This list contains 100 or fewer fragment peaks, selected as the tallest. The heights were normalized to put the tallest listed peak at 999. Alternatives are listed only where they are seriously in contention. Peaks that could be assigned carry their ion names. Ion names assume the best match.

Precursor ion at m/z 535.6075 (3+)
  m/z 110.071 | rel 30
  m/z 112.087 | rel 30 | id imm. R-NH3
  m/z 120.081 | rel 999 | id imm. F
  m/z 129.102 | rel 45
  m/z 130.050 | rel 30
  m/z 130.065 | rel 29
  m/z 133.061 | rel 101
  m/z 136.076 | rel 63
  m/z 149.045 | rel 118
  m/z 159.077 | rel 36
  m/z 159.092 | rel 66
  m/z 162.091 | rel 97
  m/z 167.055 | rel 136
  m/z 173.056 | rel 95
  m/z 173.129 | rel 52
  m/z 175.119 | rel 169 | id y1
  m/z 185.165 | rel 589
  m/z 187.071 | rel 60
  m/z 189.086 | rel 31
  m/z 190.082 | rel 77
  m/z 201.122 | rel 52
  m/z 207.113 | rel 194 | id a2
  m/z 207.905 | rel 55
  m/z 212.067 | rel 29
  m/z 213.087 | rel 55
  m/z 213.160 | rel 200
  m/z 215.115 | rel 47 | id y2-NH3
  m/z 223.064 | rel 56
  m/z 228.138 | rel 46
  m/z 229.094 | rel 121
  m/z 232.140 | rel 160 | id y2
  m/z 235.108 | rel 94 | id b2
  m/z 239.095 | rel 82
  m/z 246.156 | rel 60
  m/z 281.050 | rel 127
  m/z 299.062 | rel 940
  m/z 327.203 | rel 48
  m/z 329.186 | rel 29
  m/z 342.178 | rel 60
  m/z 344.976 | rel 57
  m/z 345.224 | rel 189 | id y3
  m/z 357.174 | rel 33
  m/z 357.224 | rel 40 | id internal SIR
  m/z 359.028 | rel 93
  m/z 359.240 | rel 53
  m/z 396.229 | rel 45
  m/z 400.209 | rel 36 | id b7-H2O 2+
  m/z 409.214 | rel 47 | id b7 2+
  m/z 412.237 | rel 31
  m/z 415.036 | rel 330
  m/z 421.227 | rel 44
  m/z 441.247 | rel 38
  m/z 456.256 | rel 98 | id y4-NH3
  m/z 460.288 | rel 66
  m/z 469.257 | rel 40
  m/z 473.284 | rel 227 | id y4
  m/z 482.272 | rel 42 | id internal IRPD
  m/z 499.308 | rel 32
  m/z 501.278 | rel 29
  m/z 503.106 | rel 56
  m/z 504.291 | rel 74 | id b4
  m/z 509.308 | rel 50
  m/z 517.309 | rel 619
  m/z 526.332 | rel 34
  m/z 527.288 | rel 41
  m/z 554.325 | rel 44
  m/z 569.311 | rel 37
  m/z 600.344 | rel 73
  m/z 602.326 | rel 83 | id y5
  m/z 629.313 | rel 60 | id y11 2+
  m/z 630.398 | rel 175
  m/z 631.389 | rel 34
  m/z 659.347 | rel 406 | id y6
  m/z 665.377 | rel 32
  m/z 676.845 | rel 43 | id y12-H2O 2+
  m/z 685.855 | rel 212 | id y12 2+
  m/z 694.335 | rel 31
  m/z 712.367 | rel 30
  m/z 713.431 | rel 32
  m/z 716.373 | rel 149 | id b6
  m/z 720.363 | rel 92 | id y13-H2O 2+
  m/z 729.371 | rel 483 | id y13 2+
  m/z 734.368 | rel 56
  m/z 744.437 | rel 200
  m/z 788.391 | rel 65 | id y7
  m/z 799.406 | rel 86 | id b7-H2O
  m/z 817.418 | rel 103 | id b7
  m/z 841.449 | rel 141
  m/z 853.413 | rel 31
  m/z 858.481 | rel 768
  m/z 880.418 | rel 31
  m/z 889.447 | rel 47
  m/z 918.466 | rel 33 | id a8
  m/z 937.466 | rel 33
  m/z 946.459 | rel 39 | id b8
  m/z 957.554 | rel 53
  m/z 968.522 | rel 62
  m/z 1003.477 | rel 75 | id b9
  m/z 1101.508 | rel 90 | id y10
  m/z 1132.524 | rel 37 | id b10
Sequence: FSIRPDTEGEQLGR [secure]
Modifications: none | Elemental formula: C68H109N21O24 | Theoretical neutral mass: 1603.7954 Da | Cleavages seen: 12 of 13 | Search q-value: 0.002 | Measured neutral mass: 1603.801 Da | Cleavage: one end was not made by the enzyme

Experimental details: The digest was prepared with trypsin. How were the spectra acquired? On Q Exactive, using HCD.